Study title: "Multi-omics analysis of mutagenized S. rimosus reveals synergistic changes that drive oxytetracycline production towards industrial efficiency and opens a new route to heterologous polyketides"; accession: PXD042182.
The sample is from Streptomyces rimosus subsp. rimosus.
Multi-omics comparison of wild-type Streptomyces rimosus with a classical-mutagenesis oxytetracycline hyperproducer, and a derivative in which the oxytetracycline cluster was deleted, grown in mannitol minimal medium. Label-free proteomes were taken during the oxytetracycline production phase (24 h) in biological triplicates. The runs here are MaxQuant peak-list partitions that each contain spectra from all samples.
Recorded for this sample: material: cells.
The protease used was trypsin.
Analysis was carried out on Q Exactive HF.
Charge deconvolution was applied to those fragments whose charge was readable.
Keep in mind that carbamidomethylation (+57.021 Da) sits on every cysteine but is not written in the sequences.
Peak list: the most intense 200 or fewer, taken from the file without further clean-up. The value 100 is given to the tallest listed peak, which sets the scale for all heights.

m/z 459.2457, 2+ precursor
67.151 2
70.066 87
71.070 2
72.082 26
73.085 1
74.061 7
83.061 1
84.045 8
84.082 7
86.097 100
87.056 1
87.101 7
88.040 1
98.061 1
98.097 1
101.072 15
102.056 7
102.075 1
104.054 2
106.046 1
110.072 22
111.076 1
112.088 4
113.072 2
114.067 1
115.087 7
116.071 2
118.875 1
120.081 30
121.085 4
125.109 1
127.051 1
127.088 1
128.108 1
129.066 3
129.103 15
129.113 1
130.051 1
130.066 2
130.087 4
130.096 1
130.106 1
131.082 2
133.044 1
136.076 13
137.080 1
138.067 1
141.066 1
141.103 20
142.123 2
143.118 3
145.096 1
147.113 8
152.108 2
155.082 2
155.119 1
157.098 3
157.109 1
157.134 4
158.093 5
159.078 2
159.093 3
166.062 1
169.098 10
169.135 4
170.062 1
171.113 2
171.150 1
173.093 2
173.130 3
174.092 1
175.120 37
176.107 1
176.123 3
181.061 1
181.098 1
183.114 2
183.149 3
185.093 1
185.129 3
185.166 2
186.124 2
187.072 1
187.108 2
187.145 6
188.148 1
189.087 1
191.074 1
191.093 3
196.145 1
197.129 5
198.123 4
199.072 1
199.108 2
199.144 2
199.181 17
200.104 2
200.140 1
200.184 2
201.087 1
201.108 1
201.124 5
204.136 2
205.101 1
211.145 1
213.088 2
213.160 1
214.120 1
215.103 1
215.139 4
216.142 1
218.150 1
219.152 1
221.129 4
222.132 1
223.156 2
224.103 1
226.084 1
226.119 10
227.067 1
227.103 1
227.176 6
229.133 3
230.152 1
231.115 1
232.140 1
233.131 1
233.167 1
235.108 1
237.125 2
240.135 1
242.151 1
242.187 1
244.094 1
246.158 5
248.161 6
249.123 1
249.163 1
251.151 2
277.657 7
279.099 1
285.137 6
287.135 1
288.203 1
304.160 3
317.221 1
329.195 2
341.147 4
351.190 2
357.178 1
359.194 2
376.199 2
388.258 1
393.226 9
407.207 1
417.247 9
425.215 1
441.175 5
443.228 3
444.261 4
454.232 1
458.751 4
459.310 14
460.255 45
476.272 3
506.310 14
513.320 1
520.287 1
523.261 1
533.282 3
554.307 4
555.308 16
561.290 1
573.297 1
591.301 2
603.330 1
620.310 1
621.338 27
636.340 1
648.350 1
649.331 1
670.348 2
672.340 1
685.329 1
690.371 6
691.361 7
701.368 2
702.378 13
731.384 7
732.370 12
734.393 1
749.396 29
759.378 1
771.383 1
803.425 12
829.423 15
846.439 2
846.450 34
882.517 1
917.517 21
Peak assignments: 175.120 (y1), 246.158 (y2), 393.226 (y3), 506.310 (y4), 621.338 (y5), 749.396 (y6), 846.450 (y7), 169.098 (b2), 672.340 (b6), 157.109 (y1-18), 158.093 (y1-17), 229.133 (y2-17), 376.199 (y3-17), 603.330 (y5-18), 731.384 (y6-18), 732.370 (y6-17), 829.423 (y7-17), 141.103 (a2), 198.123 (int(PQ-28)), 226.119 (int(PQ)), 244.094 (int(QD)), 341.147 (int(PQD)), 357.178 (int(QDL)), 454.232 (int(PQDL)), 70.066 (P immonium), 84.045 (Q-17 immonium), 86.097 (L/I immonium), 88.040 (D immonium), 101.072 (Q immonium), 112.088 (R-17 immonium), 120.081 (F immonium), 129.113 (R immonium), 71.070 (P immonium iso1), 87.101 (L/I immonium iso1), 102.075 (Q immonium iso1), 121.085 (F immonium iso1), 176.123 (y1 iso1)
Possible peptides:
  APQDLFAR [99%]
Modified residues: none; Calculated mass: 916.4767 Da; Mass error: +0.2 ppm; Intensity explained: 50%; Protein match: Chaperone protein HtpG (htpG, A0ABY3Z9B6); Location: 299-306; Protein's organism: Streptomyces rimosus; Residues whose order the peaks leave open: none